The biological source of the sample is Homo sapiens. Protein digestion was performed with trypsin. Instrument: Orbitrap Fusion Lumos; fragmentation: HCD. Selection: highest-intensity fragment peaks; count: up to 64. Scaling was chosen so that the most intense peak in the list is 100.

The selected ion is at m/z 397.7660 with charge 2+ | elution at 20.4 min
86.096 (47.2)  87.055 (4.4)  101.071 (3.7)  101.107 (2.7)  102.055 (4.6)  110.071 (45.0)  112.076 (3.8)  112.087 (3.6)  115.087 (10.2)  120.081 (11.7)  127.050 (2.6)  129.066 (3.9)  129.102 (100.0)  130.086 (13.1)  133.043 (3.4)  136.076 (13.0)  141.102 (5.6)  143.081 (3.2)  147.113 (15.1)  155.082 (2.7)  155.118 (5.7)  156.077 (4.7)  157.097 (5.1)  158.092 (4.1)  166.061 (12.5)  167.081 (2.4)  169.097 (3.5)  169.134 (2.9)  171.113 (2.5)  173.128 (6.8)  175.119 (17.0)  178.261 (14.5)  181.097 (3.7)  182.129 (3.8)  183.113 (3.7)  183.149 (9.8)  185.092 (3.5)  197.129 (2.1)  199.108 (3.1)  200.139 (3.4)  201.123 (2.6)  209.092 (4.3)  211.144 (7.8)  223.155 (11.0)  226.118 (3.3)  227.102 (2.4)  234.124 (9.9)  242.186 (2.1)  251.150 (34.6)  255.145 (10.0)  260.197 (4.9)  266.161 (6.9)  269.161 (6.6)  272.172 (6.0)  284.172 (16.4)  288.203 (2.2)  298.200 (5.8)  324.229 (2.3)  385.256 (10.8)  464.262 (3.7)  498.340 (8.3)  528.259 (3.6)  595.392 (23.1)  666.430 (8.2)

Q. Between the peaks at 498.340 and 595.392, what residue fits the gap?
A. Observed 97.052, residue mass 97.053, matched to proline (P).

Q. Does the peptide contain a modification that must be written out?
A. No, there is none to report.

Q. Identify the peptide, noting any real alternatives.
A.
1. KAPLLPR (99%)

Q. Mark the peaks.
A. imm. L/I 86.096; y_5 595.392; y_1 175.119; y_3 385.256; y_2-NH3 255.145; y_4 498.340; y_6 666.430; y_2 272.172; y_5²⁺ 298.200; y_1-NH3 158.092; b_2-H2O 182.129; b_2-NH3 183.113; imm. R-NH3 112.087; b_2 200.139; a_1 101.107; int. PLL 324.229; b_4-NH3²⁺ 197.129

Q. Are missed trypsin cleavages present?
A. Missed sites: 1, after K1.

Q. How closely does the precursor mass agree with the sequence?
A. The expected m/z is 397.7660, making the error 0.0 ppm.

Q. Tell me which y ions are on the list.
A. y1, y2, y3, y4, y5 and y6.